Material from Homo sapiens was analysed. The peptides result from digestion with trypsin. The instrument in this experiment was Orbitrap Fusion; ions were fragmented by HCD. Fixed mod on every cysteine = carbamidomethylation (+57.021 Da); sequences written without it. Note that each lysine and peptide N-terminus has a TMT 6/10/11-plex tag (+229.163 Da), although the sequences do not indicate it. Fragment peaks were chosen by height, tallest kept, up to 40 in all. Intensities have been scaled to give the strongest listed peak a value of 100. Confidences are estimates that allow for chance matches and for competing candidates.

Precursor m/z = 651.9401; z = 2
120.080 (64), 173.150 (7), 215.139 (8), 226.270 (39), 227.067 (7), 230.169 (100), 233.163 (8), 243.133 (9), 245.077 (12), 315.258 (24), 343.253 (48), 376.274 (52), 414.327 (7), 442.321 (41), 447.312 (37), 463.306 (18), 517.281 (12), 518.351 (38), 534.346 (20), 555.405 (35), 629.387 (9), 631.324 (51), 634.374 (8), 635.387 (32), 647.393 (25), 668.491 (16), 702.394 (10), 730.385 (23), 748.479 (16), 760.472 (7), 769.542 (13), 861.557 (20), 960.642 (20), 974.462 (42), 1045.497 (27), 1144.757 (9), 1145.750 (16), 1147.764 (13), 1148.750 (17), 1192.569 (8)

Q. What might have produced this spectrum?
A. {"LVLLTASK": "99%"}

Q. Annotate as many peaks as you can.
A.
| m/z | ion |
|---|---|
| 230.169 | tag ion |
| 315.258 | a1 |
| 343.253 | b1 |
| 376.274 | y1 |
| 414.327 | a2 |
| 442.321 | b2 |
| 463.306 | y2 |
| 534.346 | y3 |
| 555.405 | b3 |
| 635.387 | y4 |
| 668.491 | b4 |
| 748.479 | y5 |
| 769.542 | b5 |
| 861.557 | y6 |

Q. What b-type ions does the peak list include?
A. b1, b2, b3, b4 and b5.